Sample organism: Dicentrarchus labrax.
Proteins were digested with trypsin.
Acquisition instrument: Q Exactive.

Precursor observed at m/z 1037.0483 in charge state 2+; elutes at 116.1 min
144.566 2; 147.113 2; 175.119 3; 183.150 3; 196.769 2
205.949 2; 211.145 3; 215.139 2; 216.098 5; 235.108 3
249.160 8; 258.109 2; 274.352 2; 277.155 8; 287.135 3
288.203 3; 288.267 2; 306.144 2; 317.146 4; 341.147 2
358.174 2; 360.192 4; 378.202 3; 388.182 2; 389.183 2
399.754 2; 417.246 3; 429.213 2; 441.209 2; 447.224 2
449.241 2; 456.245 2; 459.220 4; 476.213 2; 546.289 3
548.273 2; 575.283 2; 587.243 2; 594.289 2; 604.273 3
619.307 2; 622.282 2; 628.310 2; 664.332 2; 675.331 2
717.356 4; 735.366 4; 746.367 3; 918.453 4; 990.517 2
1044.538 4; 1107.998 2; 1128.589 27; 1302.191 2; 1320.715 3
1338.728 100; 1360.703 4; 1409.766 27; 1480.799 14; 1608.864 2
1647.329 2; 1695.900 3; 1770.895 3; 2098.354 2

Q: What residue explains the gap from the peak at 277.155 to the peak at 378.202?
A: Observed difference: 101.047. Matching residue: threonine (T). Residue mass: 101.048.

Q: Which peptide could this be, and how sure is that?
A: YLTSQAAPLPLTAAEEELR
ID confidence: 0.99

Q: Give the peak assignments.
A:
- y1, 175.119
- internal PL-CO, 183.150
- internal PL, 211.145
- internal LT, 215.139
- internal SQ, 216.098
- a2, 249.160
- b2, 277.155
- internal SQA, 287.135
- y2, 288.203
- internal TSQ, 317.146
- internal SQAA, 358.174
- b3-H2O, 360.192
- b3, 378.202
- internal TSQA, 388.182
- y3, 417.246
- b4-H2O, 447.224
- y4, 546.289
- b5-H2O, 575.283
- b6, 664.332
- y5, 675.331
- b7-H2O, 717.356
- b7, 735.366
- y6, 746.367
- y8, 918.453
- y10, 1128.589
- y12-H2O, 1320.715
- y12, 1338.728
- y13, 1409.766
- y14, 1480.799
- y15, 1608.864
- y16, 1695.900

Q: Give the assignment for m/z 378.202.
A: m/z 378.202 is due to b3, that is, the first 3 residues (YLT), charge 1+.